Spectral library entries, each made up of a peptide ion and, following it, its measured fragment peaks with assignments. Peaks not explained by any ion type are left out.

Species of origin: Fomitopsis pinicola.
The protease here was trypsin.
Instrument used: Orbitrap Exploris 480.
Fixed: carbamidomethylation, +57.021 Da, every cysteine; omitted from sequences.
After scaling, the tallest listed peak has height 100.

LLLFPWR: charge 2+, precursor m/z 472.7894
120.081[30] = Imm-F; 175.119[25] = y1; 199.180[89] = a2
227.176[62] = b2; 458.249[59] = y3; 605.317[34] = y4
718.404[100] = y5
Estimated probability: 0.98